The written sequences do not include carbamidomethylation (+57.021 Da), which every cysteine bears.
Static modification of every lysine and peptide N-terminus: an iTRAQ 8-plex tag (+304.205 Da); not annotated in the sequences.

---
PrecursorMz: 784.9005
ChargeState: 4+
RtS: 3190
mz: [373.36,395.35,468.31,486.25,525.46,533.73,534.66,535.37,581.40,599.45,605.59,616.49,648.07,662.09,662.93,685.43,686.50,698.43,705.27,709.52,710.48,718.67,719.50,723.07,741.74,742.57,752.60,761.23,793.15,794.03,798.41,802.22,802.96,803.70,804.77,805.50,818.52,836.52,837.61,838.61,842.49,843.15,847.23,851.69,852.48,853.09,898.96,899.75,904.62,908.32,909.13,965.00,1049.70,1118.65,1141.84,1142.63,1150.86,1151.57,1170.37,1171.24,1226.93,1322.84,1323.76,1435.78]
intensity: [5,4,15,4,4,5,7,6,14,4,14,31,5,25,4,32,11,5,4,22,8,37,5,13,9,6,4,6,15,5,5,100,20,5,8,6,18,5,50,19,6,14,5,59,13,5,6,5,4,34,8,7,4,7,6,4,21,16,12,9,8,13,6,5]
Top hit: YLQQPDCLLVGTNM[Oxidation]DNRLPLENGR
Confidence: 99%
Could also be: n/a
Backbone bonds with an ion: 11 of 23 | Source protein: Glycerol-3-phosphate phosphatase (Pgp, D3ZDK7) | Precursor neutral mass: 3135.573 Da
Fragment ions: 802.22 [y14^2+], 851.69 [y15^2+], 837.61 [b4], 718.67 [b9^2+], 908.32 [y16^2+], 685.43 [y6], 662.09 [b8^2+], 709.52 [b3], 1150.86 [y20^2+], 838.61 [b4 isotope], 468.31 [b1], 793.15 [y14-18^2+], 581.40 [b2], 723.07 [y12^2+], 1322.84 [b8 or b20-18^2+], 1170.37 [b17^2+], 686.50 [y6 isotope], 1226.93 [b18^2+], 710.48 [b3 isotope], 842.49 [y15-18^2+], 798.41 [y7], 1435.78 [b9], 1049.70 [b6]

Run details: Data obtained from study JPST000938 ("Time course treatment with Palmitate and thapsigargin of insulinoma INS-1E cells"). The sample analysed here came from Rattus rattus. The enzyme used for digestion was trypsin. Data were collected with CID fragmentation on LTQ Orbitrap Velos. Fragment m/z values are accurate only to about 0.5.